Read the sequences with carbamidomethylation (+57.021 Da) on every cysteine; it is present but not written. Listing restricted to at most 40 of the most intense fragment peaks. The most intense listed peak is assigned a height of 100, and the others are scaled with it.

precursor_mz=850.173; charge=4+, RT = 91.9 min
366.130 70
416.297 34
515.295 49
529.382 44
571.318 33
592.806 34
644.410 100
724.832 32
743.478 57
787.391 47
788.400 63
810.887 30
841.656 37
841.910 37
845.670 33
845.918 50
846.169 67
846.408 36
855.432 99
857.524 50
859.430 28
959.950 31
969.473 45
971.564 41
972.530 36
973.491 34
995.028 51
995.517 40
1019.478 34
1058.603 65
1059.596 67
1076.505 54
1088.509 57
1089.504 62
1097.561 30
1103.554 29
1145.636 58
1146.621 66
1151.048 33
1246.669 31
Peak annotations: 416.297: y(3) +LKR | 529.382: y(4) +I | 644.410: y(5) +D | 743.478: y(6) +V | 857.524: y(7) +N | 971.564: y(8) +N | 1058.603: y(9) +S | 1145.636: y(10) +S | 1246.669: y(11) +T | 1151.048: y(21)++ | 515.295: b(5) | 855.432: b(8) +PQD | 969.473: b(9) +N | 1097.561: b(10) +K | 592.806: b(11)++ +S | 810.887: b(15)++ | 1019.478: b(19)++ | 1076.505: b(20)++ +N | 959.950: b(18)-H2O++ | 845.670: precursor-H2O++++ | 845.918: precursor-NH3++++ | 846.169: precursor-NH3++++ isotope | 1059.596: y(9) isotope
Top candidate: VATSRPQDNKSFSSN(+0.98)NTTTNTSSNNVDILKR (85%) / VATSRPQDNKSFSSNN(+0.98)TTTNTSSNNVDILKR (5%)
Mods: deamidation on N15; Monoisotopic mass: 3396.6506 Da; Bond coverage: 16 of 30; Protein: Cell cycle protein GpsB (gpsB, Q99U42); Location: 73-103; Order not shown by the fragments: V1-R5, P6-D8, F12-N15, N16-T19, L29-R31

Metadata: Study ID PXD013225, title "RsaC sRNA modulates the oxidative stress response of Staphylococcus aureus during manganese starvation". The sample material stems from Staphylococcus aureus. Sample details: material: cytoplasmic proteins; method: label-free nanoLC-MS/MS. Protein cleavage by trypsin.